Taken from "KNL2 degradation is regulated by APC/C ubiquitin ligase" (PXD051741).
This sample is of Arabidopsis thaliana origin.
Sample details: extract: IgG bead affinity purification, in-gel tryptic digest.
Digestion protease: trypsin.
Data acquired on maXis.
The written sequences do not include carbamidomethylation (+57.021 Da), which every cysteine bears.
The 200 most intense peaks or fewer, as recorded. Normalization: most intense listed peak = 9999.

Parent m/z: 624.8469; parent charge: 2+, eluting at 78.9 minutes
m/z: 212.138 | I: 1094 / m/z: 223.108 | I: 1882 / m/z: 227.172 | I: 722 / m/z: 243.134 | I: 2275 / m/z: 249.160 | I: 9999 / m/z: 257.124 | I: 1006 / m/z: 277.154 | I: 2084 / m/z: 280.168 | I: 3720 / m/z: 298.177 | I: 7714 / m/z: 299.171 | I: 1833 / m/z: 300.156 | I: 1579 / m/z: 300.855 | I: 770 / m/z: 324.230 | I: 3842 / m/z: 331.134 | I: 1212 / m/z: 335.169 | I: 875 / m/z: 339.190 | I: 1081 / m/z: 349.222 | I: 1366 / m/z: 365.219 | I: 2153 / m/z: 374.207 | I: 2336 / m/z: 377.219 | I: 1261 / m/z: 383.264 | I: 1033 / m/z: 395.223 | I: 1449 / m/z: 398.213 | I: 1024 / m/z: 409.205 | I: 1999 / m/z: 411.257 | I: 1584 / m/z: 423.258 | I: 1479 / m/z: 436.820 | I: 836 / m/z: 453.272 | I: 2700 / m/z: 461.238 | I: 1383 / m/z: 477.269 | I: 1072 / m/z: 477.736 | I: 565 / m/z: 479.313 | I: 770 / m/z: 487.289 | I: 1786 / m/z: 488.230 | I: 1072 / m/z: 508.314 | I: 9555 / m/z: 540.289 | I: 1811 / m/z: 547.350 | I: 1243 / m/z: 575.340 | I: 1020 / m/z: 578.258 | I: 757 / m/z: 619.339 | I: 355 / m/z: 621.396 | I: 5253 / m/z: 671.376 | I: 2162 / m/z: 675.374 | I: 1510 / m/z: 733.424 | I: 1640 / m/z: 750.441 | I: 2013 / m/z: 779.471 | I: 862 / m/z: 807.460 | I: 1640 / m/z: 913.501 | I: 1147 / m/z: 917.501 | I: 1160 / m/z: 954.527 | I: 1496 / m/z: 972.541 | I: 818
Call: YIPLSPILEGF [confident, 99%]
Modifications: none
Theoretical neutral mass: 1247.6802 Da
Precursor mass error: -0.7 ppm
Intensity explained: 55%
Backbone bonds with an ion: 6 of 10
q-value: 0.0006
Neutral mass: 1247.679 Da
Specificity: one end was not made by the enzyme
Assignments: y2 = 223.108 | y6 = 675.374 | y9 = 972.541 | b2 = 277.154 | b3 = 374.207 | b4 = 487.289 | b6 = 671.376 | y9-H2O = 954.527 | a2 = 249.160 | int PLS = 298.177 | int LEG = 300.156 | int IPL = 324.230 | int IPLS = 411.257 | int PILE = 453.272 | int PLSPI = 508.314 | int PLSPIL = 621.396